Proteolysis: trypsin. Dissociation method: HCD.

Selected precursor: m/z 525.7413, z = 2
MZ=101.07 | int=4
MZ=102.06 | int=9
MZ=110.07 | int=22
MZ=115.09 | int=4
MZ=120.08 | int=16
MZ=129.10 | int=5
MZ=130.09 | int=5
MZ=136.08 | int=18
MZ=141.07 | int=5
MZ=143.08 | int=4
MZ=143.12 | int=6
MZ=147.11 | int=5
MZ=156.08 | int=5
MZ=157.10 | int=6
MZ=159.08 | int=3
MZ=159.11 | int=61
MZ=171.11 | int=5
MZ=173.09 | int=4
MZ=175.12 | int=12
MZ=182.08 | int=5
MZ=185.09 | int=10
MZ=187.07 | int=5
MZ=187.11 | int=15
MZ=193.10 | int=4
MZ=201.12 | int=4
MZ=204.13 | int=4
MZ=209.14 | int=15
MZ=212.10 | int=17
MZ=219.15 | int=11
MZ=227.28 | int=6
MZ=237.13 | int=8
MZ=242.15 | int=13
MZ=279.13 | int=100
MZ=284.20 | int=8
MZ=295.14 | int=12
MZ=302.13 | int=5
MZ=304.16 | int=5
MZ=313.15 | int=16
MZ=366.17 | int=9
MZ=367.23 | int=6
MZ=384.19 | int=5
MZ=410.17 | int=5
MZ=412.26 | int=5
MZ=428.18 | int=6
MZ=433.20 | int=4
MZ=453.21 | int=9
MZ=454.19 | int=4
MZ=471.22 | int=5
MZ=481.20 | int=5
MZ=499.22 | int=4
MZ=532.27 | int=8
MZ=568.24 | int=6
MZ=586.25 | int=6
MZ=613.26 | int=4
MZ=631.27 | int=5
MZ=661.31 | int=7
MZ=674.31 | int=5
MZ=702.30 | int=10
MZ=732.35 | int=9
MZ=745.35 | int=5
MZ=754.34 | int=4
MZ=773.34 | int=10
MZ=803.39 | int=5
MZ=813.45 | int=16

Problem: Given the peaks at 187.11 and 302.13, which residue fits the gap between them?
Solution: They sit 115.02 apart, and that matches aspartate (D) (residue mass 115.03).

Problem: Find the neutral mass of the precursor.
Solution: Using (m/z − 1.00728) × 2, the mass is 1049.468 Da.

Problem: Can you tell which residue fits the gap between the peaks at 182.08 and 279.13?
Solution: Taking the difference yields 97.05, in agreement with proline (P), residue mass 97.05.

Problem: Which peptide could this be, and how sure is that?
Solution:
1) SVDPNTASPY | high, 98%

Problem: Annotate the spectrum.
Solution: 182.08 (y1+ +Y); 279.13 (y2+ +P); 366.17 (y3+ +S); 187.11 (b2+ +SV); 302.13 (b3+ +D); 754.34 (b8-H2O+); 159.11 (a2+); 295.14 (internal PNT-H2O); 313.15 (internal PNT); 384.19 (internal PNTA); 428.18 (internal DPNT); 471.22 (internal PNTAS); 136.08 (imm(Y))